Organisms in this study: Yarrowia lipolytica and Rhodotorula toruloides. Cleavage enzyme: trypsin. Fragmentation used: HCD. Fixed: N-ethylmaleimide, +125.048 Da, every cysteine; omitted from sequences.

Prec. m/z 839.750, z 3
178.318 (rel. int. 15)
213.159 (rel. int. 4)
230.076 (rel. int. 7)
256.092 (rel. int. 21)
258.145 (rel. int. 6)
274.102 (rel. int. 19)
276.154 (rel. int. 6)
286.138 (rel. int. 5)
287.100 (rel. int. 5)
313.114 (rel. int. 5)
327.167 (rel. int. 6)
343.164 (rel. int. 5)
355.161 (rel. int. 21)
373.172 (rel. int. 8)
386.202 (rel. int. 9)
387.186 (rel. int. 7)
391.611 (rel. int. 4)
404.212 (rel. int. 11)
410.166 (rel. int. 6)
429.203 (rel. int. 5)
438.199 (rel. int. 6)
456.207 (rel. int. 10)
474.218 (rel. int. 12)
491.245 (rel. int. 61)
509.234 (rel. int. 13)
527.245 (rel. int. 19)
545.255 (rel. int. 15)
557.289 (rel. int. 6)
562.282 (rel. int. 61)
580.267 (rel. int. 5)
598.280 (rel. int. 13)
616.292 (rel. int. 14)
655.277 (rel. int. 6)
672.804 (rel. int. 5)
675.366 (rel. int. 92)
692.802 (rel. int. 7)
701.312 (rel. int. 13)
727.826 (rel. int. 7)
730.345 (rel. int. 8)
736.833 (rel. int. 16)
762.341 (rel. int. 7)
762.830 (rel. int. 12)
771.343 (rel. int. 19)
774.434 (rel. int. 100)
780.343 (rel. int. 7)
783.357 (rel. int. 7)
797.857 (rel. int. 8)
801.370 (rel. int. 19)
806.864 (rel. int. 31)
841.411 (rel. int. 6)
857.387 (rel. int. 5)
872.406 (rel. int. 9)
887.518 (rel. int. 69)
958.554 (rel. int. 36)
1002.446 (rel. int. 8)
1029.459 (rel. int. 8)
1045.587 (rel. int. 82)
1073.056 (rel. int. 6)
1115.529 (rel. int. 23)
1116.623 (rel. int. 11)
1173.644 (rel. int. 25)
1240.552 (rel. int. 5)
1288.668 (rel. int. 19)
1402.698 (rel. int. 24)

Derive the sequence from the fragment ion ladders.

Since the precursor at m/z 839.750 has charge 3+, its neutral mass is 2516.228 Da.

The y series is read from the C-terminus and starts from water plus a proton (19.018):
y2 276.154: +257.136 = a gap, perhaps A + W, or E + K, or R + T
y3 404.212: +128.058 = Q
y4 491.245: +87.033 = S
y5 562.282: +71.037 = A
y6 675.366: +113.084 = L/I
y7 774.434: +99.068 = V
y8 887.518: +113.084 = L/I
y9 958.554: +71.036 = A
y10 1045.587: +87.033 = S
y11 1116.623: +71.036 = A
y12 1173.644: +57.021 = G
y13 1288.668: +115.024 = D
Delta (MH+ - last y): 1228.57 = an unassigned stretch

Series: b; read from: N-terminus; start: a proton (1.007):
b 274.102: +273.095 = a gap, perhaps S + W
b 373.172: +99.070 = V
b 474.218: +101.046 = T
b 545.255: +71.037 = A
b 616.292: +71.037 = A
b 801.370: +185.078 = a gap, perhaps A + N, or G + Q
b 1002.446: +201.076 = a gap, perhaps N + S
b 1115.529: +113.083 = L/I

b 1115.529 plus y 1288.668 differs from the neutral mass plus two protons by 114.05 = N

These singly charged ions give only part of the sequence: <gap 273.095>VTAA<gap 185.078><gap 201.076>LNDGASALVLASQ<gap 257.136>. Each L may be isoleucine.

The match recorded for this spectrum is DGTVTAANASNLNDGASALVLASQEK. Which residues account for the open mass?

- DGT: calculated 273.096, observed 273.095
- NA: calculated 185.080, observed 185.078
- SN: calculated 201.075, observed 201.076
- EK: calculated 257.138, observed 257.136
Its calculated mass is 2516.235 Da, and the precursor gives 2516.228.

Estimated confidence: 0.99
Assignments:
mz,ion
213.159,internal LV
230.076,internal ND
256.092,b3-18
258.145,y2-18
274.102,b3
276.154,y2
287.100,internal NDG
355.161,b4-18
373.172,b4
386.202,y3-18
387.186,y3-17
404.212,y3
456.207,b5-18
474.218,b5
491.245,y4
527.245,b6-18
545.255,b6
562.282,y5
598.280,b7-18
616.292,b7
675.366,y6
774.434,y7
783.357,b9-18
801.370,b9
887.518,y8
958.554,y9
1002.446,b11
1045.587,y10
1115.529,b12
1116.623,y11
1173.644,y12
1288.668,y13